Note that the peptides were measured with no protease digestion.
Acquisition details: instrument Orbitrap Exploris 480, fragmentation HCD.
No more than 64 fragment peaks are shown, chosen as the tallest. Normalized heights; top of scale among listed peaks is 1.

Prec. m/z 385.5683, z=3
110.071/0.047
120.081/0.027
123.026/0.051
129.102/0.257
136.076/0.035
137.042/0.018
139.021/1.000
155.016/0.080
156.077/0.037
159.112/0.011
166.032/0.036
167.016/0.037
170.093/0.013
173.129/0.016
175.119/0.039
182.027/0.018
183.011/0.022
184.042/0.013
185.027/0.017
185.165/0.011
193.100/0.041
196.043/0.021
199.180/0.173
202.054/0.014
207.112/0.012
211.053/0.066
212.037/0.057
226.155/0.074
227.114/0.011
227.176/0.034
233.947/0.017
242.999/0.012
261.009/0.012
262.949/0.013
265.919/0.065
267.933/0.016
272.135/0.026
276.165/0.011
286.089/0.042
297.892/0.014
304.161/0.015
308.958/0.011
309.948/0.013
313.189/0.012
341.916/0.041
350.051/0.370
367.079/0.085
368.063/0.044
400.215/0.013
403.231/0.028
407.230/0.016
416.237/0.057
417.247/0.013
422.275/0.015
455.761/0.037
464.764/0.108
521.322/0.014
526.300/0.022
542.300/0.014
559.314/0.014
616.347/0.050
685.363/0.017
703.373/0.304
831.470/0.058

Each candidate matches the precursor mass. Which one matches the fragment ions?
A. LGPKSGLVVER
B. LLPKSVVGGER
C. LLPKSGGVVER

(C)

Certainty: 0.99
What each peak is: y1 = 175.119, y2 = 304.161, y3 = 403.231, y5 = 559.314, y6 = 616.347, y7 = 703.373, y8 = 831.470, y8 2+ = 416.237, y9 2+ = 464.764, b2 = 227.176, y5-NH3 = 542.300, y7-H2O = 685.363, y8-H2O 2+ = 407.230, y9-H2O 2+ = 455.761, a2 = 199.180, internal-PKS = 313.189, internal-PKSGGV = 526.300